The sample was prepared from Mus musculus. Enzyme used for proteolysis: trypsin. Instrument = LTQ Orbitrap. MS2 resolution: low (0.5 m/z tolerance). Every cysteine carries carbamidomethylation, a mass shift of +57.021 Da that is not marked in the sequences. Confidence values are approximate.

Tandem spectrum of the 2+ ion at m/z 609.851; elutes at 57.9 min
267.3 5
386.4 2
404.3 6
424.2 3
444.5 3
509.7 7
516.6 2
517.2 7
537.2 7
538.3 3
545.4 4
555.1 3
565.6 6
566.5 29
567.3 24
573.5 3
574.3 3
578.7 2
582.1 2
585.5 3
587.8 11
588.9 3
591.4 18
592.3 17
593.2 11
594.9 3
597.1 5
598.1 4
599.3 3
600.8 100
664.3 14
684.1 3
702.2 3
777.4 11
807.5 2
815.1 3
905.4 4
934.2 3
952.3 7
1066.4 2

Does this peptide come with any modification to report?
Yes, the peptide has a heavy SILAC label on K10.

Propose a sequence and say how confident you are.
EALQLFIHNK(+6)
Certainty: very strong, 99%

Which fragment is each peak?
267.3 → y2
404.3 → y3
424.2 → b4-H2O
509.7 → y8++
517.2 → y4
537.2 → b5-H2O
545.4 → y9++
555.1 → b5
600.8 → prec-H2O++
664.3 → y5
702.2 → b6
777.4 → y6
905.4 → y7
952.3 → b8
1066.4 → b9

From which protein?
Procollagen-lysine,2-oxoglutarate 5-dioxygenase 2 (Plod2, Q9R0B9), residues 326 to 335.

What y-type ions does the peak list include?
y2, y3, y4, y5, y6, y7, y8 and y9.

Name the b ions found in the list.
b5, b6, b8 and b9.

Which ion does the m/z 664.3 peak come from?
m/z 664.3 corresponds to y5, i.e. the last 5 residues (FIHNK), charge 1+.